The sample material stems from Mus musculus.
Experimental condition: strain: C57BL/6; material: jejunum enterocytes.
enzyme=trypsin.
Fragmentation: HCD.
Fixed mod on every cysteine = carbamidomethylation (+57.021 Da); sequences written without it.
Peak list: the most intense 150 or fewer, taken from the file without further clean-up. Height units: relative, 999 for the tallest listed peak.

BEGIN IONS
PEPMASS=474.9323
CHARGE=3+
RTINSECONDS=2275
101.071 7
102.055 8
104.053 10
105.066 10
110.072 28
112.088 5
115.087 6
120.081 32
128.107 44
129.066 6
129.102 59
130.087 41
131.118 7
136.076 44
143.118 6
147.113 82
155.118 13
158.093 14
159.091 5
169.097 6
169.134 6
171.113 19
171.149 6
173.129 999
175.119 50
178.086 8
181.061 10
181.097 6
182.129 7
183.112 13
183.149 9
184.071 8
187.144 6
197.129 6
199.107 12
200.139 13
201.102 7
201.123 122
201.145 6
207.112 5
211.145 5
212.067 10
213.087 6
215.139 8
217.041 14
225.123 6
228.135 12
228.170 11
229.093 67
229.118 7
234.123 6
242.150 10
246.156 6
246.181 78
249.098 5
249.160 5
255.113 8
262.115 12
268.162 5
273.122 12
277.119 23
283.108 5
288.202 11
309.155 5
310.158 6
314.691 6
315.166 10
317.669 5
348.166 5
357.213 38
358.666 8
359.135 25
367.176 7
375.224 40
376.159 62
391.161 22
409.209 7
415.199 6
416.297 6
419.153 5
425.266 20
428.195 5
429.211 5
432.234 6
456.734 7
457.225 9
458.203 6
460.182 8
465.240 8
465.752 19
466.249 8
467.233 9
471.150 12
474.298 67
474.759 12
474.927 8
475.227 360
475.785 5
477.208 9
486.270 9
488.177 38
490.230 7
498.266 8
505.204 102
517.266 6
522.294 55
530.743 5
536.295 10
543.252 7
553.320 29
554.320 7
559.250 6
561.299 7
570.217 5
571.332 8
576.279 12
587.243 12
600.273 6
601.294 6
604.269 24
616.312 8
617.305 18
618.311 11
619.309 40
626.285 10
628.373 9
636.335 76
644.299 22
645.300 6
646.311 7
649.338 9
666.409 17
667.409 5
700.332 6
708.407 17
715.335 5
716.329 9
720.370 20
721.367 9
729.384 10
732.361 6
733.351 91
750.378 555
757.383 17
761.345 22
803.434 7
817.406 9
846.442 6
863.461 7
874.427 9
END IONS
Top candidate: REEAGTLLQHLR
Reliability: 90%
Calculated mass: 1421.7739 Da; Matched intensity: 7%; Backbone bonds with an ion: 8 of 11; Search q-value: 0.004; Organism: Mus musculus; Residues the ladder does not order: R1-E3, A4-G5
Ion assignments:
imm. Q 101.071
imm. E 102.055
imm. H 110.072
imm. R-NH3 112.088
y1-NH3 158.093
y1 175.119
y2 288.202
b3 415.199
y3 425.266
y4-NH3 536.295
b5 543.252
y4 553.320
y4 13C 554.320
b6-H2O 626.285
b6 644.299
b6 13C 645.300
y5 666.409
y5 13C 667.409
a7 729.384
b7 757.383